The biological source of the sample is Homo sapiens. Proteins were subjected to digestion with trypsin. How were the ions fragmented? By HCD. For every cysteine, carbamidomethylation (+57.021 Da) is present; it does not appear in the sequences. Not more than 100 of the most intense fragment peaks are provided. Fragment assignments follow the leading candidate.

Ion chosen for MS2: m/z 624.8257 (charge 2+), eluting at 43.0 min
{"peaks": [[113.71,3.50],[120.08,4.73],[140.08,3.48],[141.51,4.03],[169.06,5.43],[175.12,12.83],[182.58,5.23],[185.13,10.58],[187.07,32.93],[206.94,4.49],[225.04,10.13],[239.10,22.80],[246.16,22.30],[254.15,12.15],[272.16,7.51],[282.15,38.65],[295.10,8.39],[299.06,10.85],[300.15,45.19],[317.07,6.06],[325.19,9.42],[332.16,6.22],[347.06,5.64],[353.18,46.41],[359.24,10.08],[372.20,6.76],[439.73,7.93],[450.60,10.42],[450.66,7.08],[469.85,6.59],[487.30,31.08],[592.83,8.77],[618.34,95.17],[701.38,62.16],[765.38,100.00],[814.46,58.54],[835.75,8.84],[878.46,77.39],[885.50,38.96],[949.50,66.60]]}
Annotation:
m/z 169.06: b2-H2O
m/z 175.12: y1
m/z 185.13: internal LA
m/z 187.07: b2
m/z 246.16: y2
m/z 272.16: a3
m/z 282.15: b3-H2O
m/z 300.15: b3
m/z 332.16: internal ALM(+15.99)
m/z 353.18: b4-H2O
m/z 359.24: y3
m/z 439.73: y7^2
m/z 487.30: y4
m/z 592.83: p-CH4SO^2
m/z 618.34: y5
m/z 701.38: y6-CH4SO
m/z 765.38: y6
m/z 814.46: y7-CH4SO
m/z 878.46: y7
m/z 885.50: y8-CH4SO
m/z 949.50: y8
Suggested sequence: EGLALM(+15.99)MQLAR - high
Modified residues: oxidation on M6
Chemical formula: C52H93N15O16S2
Mass error: +0.2 ppm
Explained intensity: 84%
From protein: DNA repair protein RAD51 homolog 4 (RAD51D, O75771)
Position in protein: 222-232
Measured neutral mass: 1247.637 Da
Residues whose order the peaks leave open: E1-G2